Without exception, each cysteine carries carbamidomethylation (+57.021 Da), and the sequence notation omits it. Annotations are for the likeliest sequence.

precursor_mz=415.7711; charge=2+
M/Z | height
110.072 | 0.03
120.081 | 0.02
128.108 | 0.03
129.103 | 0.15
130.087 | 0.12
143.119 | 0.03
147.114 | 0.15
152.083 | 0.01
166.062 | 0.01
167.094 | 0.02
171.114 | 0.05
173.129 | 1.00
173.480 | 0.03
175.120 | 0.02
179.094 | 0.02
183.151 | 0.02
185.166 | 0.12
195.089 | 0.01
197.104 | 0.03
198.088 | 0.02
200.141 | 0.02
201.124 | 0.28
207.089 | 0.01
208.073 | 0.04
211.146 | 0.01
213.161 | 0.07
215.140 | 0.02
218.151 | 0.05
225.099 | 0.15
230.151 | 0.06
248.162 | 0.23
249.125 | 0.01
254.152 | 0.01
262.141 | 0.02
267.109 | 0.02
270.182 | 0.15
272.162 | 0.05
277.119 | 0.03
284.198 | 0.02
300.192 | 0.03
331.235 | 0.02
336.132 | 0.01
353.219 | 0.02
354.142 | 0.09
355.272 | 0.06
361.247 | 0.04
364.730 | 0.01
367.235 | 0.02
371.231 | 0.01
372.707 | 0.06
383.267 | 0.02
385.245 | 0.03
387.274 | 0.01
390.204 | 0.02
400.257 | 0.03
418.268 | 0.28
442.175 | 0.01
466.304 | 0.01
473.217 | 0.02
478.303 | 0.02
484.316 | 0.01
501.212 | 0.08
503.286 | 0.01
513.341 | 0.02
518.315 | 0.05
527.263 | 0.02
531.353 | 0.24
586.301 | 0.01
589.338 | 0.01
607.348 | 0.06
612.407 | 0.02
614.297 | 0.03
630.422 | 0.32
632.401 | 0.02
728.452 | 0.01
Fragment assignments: 147.114 = y1 +K, 248.162 = y2 +T, 361.247 = y3 +L, 418.268 = y4 +G, 531.353 = y5 +I, 630.422 = y6 +V, 201.124 = b2 +SL, 300.192 = b3 +V, 129.103 = y1-H2O, 130.087 = y1-NH3, 230.151 = y2-H2O, 400.257 = y4-H2O, 513.341 = y5-H2O, 612.407 = y6-H2O, 173.129 = a2, 143.119 = internal-IG-CO, 171.114 = internal-IG, 185.166 = internal-LV-CO, 213.161 = internal-LV, 215.140 = internal-LT, 254.152 = internal-GLT-H2O, 270.182 = internal-VIG, 272.162 = internal-GLT, 284.198 = internal-IGL, 383.267 = internal-LVIG, 385.245 = internal-IGLT
Suggested sequence: SLVIGLTK
Confidence: 99%
Also possible: -
Chemical formula: C38H71N9O11 | Share of listed intensity explained: 72% | Bond coverage: 6 of 7 | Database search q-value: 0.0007 | Taxon: Nitratidesulfovibrio vulgaris | Order not shown by the fragments: S1-L2

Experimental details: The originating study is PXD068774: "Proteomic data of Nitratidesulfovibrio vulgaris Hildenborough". organism=Nitratidesulfovibrio vulgaris str. Hildenborough. The sample: strain: Hildenborough DSM 644; material: whole cell pellet; treatment: no sulfamethoxazole; dose: 0 µM; medium: hydrogen, acetate, sulfate; time: day 31, late stationary phase; extract: tryptic digest of crude extract. The digest was prepared with trypsin. Measured on Orbitrap Fusion (HCD).